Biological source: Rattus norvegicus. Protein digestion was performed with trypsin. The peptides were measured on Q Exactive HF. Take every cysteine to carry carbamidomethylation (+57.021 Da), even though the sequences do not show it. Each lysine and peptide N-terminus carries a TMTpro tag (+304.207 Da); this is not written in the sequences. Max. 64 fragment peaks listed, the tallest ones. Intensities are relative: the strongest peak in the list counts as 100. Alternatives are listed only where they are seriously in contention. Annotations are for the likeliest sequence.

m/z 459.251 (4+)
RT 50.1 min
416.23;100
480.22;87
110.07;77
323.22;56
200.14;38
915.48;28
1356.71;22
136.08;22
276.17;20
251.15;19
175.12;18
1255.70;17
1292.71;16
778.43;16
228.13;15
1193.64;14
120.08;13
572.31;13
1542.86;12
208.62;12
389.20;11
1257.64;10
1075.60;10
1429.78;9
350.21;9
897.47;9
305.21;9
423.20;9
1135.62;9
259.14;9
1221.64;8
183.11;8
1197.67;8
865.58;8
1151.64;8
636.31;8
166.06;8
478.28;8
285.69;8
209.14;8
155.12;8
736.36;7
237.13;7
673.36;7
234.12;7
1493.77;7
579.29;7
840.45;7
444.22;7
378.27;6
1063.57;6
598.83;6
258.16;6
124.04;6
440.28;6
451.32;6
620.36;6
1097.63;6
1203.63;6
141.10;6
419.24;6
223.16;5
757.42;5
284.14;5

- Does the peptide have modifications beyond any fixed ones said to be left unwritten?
  Yes. Modification(s): oxidation on M12.

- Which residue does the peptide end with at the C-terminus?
  Arginine (R)

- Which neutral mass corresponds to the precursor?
  1832.975 Da, obtained as 4 × (m/z − 1.00728).

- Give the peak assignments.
  y1 (175.12), y2 (276.17), y3 (423.20), y4 (480.22), y5 (579.29), y6 (636.31), b7 (1097.63), b9 (1255.70), y2-H2O (258.16), y2-NH3 (259.14), y4-CH4SO (416.23), y6-CH4SO (572.31), y7-CH4SO (673.36), Imm-H (110.07), whole tag (305.21)

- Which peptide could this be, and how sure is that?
  NLLHVTDTGVGM(ox)TR, probability 99%

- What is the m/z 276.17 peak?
  m/z 276.17 is due to y2, that is, the last 2 residues (TR), charge 1+.

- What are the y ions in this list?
  y1, y2, y3, y4, y5 and y6.

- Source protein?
  Endoplasmin (Hsp90b1, Q66HD0), residues 143 to 156.

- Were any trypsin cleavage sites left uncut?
  There are none.